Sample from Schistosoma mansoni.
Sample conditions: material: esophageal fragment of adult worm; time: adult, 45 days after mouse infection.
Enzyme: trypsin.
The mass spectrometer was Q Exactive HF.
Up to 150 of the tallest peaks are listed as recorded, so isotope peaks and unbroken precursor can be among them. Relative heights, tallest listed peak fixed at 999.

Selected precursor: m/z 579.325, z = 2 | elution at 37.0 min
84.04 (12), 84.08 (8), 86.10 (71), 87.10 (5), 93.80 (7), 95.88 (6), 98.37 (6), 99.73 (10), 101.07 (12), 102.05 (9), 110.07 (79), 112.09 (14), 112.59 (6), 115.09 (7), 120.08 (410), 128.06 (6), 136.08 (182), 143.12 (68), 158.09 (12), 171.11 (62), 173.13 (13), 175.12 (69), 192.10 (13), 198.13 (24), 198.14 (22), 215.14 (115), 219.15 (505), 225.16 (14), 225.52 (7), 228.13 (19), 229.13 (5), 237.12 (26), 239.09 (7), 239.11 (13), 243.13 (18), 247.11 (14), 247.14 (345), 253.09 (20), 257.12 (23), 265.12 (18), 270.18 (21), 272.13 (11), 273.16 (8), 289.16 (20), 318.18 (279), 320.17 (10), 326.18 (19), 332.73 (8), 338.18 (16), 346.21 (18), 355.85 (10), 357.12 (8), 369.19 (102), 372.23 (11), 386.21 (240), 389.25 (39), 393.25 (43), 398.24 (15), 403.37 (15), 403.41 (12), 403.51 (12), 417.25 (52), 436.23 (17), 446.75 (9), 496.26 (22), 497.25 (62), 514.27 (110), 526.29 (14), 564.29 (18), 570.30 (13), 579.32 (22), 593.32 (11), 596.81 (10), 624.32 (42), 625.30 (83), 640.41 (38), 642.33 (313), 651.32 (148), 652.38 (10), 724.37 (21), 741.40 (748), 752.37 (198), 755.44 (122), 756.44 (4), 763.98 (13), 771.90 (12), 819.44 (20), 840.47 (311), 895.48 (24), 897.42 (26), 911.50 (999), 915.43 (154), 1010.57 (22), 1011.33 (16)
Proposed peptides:
#1 FVAVVQQPGGR (99%)
Formula: C52H84N16O14 | Monoisotopic mass: 1156.6353 Da | Share of listed intensity explained: 73% | Bond coverage: 9 of 10 | Taxon: Schistosoma mansoni | Observed mass: 1156.635 Da
Interpreted peaks: 175.12 = y1 +R, 289.16 = y3 +GG, 386.21 = y4 +P, 514.27 = y5 +Q, 642.33 = y6 +Q, 741.40 = y7 +V, 840.47 = y8 +V, 911.50 = y9 +A, 1010.57 = y10 +V, 247.14 = b2 +FV, 318.18 = b3 +A, 417.25 = b4 +V, 158.09 = y1-17, 272.13 = y3-17, 369.19 = y4-17, 497.25 = y5-17, 625.30 = y6-17, 724.37 = y7-17, 219.15 = a2, 389.25 = a4, 579.32 = precursor(2+), 143.12 = internal VA-28, 171.11 = internal VA, 228.13 = internal VQ, 229.13 = internal QQ-28, 257.12 = internal QQ, 270.18 = internal VAV, 398.24 = internal AVVQ, 84.04 = imm Q-17, 101.07 = imm Q, 112.09 = imm R-17, 120.08 = imm F
Another precursor seems to contribute: EIYTSQFNR [z=2] - 243.13 = b2, 436.23 = y3, 564.29 = y4, 651.32 = y5, 752.37 = y6, 915.43 = y7